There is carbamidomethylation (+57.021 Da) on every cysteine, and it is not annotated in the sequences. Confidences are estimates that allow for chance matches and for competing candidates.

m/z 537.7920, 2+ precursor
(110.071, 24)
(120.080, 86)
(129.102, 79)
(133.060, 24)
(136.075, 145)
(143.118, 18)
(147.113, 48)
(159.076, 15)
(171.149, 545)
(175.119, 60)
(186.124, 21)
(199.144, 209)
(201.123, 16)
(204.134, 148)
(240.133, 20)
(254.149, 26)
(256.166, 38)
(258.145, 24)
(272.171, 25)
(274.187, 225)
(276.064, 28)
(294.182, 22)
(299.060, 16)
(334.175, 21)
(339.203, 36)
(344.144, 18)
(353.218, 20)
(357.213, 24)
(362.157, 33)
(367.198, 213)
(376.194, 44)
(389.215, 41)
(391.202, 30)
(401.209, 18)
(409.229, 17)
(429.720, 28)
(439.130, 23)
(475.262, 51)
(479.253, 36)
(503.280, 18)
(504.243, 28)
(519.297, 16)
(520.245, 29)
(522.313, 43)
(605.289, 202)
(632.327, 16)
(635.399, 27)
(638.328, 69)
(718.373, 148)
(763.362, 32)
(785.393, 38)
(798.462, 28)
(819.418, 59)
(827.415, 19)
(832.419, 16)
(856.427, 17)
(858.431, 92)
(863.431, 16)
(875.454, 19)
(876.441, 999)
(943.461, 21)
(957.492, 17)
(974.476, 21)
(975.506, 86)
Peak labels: {"175.119": "y1 +R", "274.187": "y2 +V", "389.215": "y3 +D", "504.243": "y4 +D", "605.289": "y5 +T", "718.373": "y6 +I", "819.418": "y7 +T", "876.441": "y8 +G", "975.506": "y9 +V", "199.144": "b2 +VV", "256.166": "b3 +G", "357.213": "b4 +T", "401.209": "y7-H2O 2+", "858.431": "y8-H2O", "429.720": "y8-H2O 2+", "957.492": "y9-H2O", "479.253": "y9-H2O 2+", "339.203": "b4-H2O", "171.149": "a2", "159.076": "int(GT)", "240.133": "int(VGT-H2O)", "258.145": "int(VGT)"}
Best hit: VVGTITDDVR [almost certain]
Elemental formula: C45H79N13O17
Calculated mass: 1073.5717 Da
Mass error: -2.1 ppm
Cleavages seen: 9 of 9
Organism: Homo sapiens
Neutral mass: 1073.569 Da
Order taken from the database: none

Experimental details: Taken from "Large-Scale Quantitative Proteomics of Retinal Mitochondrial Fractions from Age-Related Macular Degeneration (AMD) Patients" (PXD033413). The sample was sourced from Homo sapiens. Experimental condition: material: retinal pigment epithelium, organelle-enriched fraction; clinical group: early AMD (Minnesota Grading System stage 2). The protease here was trypsin. The mass spectrometer was Orbitrap Fusion Lumos.